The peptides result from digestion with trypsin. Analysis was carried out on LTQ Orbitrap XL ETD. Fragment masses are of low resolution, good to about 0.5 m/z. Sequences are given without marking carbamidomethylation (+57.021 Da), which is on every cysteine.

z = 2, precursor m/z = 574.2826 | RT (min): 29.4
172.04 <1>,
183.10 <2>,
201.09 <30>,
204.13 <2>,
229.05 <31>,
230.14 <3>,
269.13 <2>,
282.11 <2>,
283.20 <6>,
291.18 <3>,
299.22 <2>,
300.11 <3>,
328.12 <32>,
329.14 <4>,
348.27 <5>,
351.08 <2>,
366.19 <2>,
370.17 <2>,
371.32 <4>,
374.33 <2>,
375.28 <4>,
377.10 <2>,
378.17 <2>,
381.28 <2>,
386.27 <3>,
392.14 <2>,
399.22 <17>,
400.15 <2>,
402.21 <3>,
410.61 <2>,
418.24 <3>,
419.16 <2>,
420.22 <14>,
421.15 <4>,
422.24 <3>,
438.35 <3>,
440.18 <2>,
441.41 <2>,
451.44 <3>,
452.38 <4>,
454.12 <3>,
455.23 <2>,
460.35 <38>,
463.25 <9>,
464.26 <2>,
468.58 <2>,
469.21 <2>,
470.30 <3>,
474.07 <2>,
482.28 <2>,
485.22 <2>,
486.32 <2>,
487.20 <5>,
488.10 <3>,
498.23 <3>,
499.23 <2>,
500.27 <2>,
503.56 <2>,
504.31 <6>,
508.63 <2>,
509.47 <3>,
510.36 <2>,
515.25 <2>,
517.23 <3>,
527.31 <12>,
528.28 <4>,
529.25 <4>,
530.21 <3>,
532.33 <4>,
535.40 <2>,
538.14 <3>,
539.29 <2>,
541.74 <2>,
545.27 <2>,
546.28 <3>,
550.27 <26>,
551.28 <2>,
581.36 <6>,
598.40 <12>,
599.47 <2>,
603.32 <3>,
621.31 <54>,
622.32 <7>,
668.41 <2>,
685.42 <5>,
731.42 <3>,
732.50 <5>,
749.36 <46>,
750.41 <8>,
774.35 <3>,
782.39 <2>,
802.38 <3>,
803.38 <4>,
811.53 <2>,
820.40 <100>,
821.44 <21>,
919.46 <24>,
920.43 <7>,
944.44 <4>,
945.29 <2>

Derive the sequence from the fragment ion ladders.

Neutral precursor mass: 1146.551 Da, from m/z 574.2826 at charge 2+.

The y-ion series, read from the C-terminus, with a start of 19.018 (water plus a proton):
y2 204.13: +185.11 = tentatively A + N, or G + K/Q, order unknown
y3 291.18: +87.05 = S
y4 348.27: +57.09 = G
y5 463.25: +114.98 = tentatively D
y6 550.27: +87.02 = S
y7 621.31: +71.04 = A
y8 749.36: +128.05 = K/Q
y9 820.40: +71.04 = A
y10 919.46: +99.06 = V
MH+ - last y ion: 228.10 = tentatively D + L/I, or E + V, or M + P, or N + N, order unknown

b ladder (N-terminus first), start = proton (1.007):
b2 229.05: +228.04 = tentatively D + L/I, or E + V, or M + P, or N + N, order unknown
b3 328.12: +99.07 = V
b4 399.22: +71.10 = A
b5 527.31: +128.09 = K/Q
b6 598.40: +71.09 = A
b7 685.42: +87.02 = S
b? 944.44: +259.02 = tentatively C(+57.02) + V, or K/Q + M, order unknown
Last b ion to MH+ minus water: 185.11 = tentatively A + N, or G + K/Q, order unknown

What the steps support is [228.04]VA(K/Q)AS[114.98]GS[185.11]; they leave the rest open.

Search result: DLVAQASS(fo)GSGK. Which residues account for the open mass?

The gap of 228.04 is DL, calculated 228.111.
The gap of 114.98 is S(fo), calculated 115.027.
The gap of 185.11 is GK, calculated 185.116.
Calculated mass 1146.552 Da; observed 1146.551 Da.

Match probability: 0.90
Ion assignments: {"a(2)": 201.09, "y(2)": 204.13, "b(2)": 229.05, "y(3)": 291.18, "a(3)": 300.11, "b(3)": 328.12, "y(4)": 348.27, "a(4)": 371.32, "b(4)-H2O": 381.28, "b(4)": 399.22, "b(4) M+1": 400.15, "y(10) 2+": 460.35, "y(5)": 463.25, "y(5) M+1": 464.26, "b(5)": 527.31, "b(5) M+1": 528.28, "y(6)-H2O": 532.33, "y(6)": 550.27, "y(6) M+1": 551.28, "b(6)-NH3": 581.36, "b(6)": 598.40, "b(6) M+1": 599.47, "y(7)-H2O": 603.32, "y(7)": 621.31, "y(7) M+1": 622.32, "b(7)": 685.42, "y(8)-H2O": 731.42, "y(8)": 749.36, "y(8) M+1": 750.41, "y(9)-H2O": 802.38, "y(9)-NH3": 803.38, "y(9)": 820.40, "y(9) M+1": 821.44, "y(10)": 919.46, "y(10) M+1": 920.43, "b(10)": 944.44, "b(10) M+1": 945.29}